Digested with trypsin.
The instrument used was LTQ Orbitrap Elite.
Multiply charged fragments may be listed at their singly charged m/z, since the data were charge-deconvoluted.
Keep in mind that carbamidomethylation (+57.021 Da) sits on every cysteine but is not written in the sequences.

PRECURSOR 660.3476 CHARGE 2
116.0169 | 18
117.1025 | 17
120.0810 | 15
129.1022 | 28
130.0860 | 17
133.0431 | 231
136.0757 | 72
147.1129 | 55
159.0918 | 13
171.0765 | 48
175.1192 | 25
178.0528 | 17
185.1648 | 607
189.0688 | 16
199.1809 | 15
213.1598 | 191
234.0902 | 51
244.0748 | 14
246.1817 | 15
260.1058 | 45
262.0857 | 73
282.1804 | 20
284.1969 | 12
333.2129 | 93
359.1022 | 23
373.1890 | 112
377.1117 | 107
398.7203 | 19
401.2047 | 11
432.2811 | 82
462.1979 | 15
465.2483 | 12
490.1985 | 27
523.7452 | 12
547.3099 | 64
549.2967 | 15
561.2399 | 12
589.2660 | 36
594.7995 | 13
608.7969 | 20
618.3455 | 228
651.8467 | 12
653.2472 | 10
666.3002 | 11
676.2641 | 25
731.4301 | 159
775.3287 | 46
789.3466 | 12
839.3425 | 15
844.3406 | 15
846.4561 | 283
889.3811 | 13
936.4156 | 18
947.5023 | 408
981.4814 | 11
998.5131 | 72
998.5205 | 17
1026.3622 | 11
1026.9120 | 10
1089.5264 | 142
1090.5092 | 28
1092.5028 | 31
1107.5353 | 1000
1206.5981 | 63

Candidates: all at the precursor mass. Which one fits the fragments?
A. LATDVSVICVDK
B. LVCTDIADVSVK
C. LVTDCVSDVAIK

LVCTDIADVSVK, choice B. Match counts for b and y ions: 3 for A, 14 for B and 6 for C.

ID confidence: confident
Annotation: 147.1129: y1, 246.1817: y2, 333.2129: y3, 432.2811: y4, 547.3099: y5, 618.3455: y6, 731.4301: y7, 846.4561: y8, 947.5023: y9, 1107.5353: y10, 1206.5981: y11, 213.1598: b2, 373.1890: b3, 589.2660: b5, 129.1022: y1-H2O, 130.0860: y1-NH3, 465.2483: y9-H2O²⁺, 1089.5264: y10-H2O, 1090.5092: y10-NH3, 594.7995: y11-H2O²⁺, 185.1648: a2, 234.0902: internal CT-CO, 244.0748: internal CT-H2O, 260.1058: internal VC, 262.0857: internal CT, 359.1022: internal CTD-H2O, 377.1117: internal CTD, 401.2047: internal TDIA, 490.1985: internal CTDI, 133.0431: imm. C(cam)